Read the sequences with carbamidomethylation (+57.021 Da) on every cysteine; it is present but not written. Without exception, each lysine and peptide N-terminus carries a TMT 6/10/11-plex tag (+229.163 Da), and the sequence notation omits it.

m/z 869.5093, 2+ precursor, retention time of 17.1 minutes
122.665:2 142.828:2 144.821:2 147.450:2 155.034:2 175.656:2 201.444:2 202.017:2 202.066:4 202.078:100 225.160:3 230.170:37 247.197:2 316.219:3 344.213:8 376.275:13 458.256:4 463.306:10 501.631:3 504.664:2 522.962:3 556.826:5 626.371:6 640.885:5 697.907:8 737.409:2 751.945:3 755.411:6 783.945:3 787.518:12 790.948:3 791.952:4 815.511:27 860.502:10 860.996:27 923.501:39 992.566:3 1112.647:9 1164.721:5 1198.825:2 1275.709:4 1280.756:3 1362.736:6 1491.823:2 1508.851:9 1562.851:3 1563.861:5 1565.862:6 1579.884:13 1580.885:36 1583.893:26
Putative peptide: NNKPAEYSK (firm, 99%)
Modifications: only the fixed ones | Molecular formula: C69[13C]12H131N16[15N]3O22 | Mass error: +0.6 ppm | Matched intensity: 49% | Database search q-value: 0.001 | Neutral mass: 1737.004 Da
What each peak is:
376.275  y1
463.306  y2
626.371  y3
755.411  y4
923.501  y6
1280.756  y7
640.885  y7++
697.907  y8++
344.213  b1
458.256  b2
815.511  b3
1112.647  b6
556.826  b6++
1275.709  b7
1362.736  b8
737.409  y4-H2O
316.219  a1
787.518  a3
860.502  p-H2O++
860.996  p-NH3++
230.170  intact tag

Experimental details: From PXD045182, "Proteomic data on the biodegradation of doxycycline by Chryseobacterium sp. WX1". Taxon: Chryseobacterium sp. P567. Recorded for this sample: strain: WX1; material: cells; time: 24 h; medium: doxycycline degradation medium. The protease used was trypsin. Instrument: Orbitrap Exploris 480; fragmentation: HCD.